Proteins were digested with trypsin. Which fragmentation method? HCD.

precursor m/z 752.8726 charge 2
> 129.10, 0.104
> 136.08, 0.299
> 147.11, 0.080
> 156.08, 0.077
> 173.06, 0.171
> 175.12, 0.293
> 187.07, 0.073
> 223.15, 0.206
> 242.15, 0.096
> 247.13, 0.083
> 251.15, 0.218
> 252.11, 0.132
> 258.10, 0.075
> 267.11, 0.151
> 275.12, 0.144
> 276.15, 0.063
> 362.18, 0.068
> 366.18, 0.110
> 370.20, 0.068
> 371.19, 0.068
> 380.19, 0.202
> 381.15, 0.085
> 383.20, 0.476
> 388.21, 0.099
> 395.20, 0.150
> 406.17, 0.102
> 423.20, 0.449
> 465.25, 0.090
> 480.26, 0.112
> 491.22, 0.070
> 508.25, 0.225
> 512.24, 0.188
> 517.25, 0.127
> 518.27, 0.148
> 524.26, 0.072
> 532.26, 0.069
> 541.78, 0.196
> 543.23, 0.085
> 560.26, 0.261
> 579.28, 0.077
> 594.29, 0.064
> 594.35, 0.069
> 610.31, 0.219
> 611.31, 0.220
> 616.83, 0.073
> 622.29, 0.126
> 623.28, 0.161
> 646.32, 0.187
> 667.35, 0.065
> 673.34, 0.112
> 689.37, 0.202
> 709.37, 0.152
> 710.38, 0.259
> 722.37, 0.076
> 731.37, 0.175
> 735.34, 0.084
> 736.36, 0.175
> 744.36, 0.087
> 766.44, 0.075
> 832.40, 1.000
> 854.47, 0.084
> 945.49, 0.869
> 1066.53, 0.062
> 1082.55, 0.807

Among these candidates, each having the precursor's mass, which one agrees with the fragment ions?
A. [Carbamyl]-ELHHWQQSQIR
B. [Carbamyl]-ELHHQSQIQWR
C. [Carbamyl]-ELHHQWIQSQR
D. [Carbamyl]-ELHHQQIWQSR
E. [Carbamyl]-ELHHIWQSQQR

Answer: E, [Carbamyl]-ELHHIWQSQQR. Matched b and y fragment ions: 8 for A, 8 for B, 9 for C, 10 for D and 12 for E.

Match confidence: 0.99
Peak identities:
| m/z | ion |
|---|---|
| 173.06 | b1 |
| 175.12 | y1 |
| 223.15 | internal LH-CO |
| 247.13 | internal HH-CO |
| 251.15 | internal LH |
| 275.12 | internal HH |
| 388.21 | internal LHH |
| 395.20 | a3 |
| 423.20 | b3 |
| 518.27 | y4 |
| 532.26 | a4 |
| 541.78 | y8²⁺ |
| 560.26 | b4 |
| 610.31 | y9²⁺ |
| 646.32 | y5 |
| 673.34 | b5 |
| 744.36 | precursor-NH3²⁺ |
| 832.40 | y6 |
| 945.49 | y7 |
| 1082.55 | y8 |